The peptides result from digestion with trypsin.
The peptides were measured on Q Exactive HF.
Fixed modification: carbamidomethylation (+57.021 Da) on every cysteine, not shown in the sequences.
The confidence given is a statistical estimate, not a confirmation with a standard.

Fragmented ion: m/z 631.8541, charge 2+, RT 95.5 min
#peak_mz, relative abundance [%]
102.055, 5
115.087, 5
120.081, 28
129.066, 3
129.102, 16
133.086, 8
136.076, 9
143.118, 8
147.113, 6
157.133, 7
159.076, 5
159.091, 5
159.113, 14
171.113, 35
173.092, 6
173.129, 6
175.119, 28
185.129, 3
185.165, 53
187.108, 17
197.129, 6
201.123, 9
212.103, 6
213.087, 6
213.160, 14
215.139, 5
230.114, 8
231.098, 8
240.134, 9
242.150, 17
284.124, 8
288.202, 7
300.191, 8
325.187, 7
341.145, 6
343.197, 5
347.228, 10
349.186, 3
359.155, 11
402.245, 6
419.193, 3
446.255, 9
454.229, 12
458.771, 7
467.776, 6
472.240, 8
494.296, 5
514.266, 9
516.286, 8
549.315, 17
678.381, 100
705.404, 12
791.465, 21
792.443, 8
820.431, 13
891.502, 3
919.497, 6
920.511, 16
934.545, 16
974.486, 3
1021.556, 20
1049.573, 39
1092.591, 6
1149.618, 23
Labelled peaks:
immonium E 102.055
immonium F 120.081
internal GA 129.066
y1-H2O 129.102
a2 143.118
y1 147.113
b2 171.113
internal AT 173.092
internal SL-CO 173.129
internal SL 201.123
internal GAT-H2O 212.103
internal TE-H2O 213.087
internal GAT 230.114
internal TE 231.098
b3 242.150
b4-H2O 325.187
b4 343.197
y3 347.228
internal GATE 359.155
internal PSFS 419.193
b5-H2O 454.229
b5 472.240
y4 494.296
y6 678.381
y7 791.465
y8 920.511
y9 1021.556
y10 1092.591
y11 1149.618
Top candidate: IGATEIPSFSLK
Confidence in the match: 99%
Next best: none in contention
Monoisotopic mass: 1261.6918 Da
Precursor error: +1.5 ppm
Intensity explained: 52%
Bonds covered: 9 of 11